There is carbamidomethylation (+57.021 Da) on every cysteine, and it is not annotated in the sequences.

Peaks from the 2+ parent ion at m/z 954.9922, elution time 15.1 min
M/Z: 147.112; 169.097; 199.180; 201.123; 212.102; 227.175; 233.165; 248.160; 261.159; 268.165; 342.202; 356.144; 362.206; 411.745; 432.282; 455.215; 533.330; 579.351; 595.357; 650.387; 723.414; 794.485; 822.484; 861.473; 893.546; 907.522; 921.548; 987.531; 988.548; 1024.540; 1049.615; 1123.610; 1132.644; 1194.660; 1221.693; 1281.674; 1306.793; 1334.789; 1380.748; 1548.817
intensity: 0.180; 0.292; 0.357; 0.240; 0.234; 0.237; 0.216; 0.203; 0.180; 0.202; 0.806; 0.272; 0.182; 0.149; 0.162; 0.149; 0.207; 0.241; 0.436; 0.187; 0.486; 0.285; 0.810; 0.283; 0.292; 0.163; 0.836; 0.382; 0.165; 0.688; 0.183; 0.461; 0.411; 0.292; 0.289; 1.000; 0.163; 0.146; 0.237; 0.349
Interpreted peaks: 342.202 [b3]; 199.180 [a2]; 579.351 [y5]; 227.175 [b2]; 248.160 [y2]; 650.387 [y6]; 147.112 [y1]; 907.522 [y9]; 432.282 [y4]
Peptide: LLDLSTEDDGTVAFALTK
Est. probability: 90%
Not ruled out: nothing close
PTMs: none; Error: -1.5 ppm; Share of listed intensity explained: 19%

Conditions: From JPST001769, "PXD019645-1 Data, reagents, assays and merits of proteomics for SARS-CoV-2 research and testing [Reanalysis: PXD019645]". Proteins were subjected to digestion with trypsin. For these measurements the instrument was Orbitrap Fusion Lumos.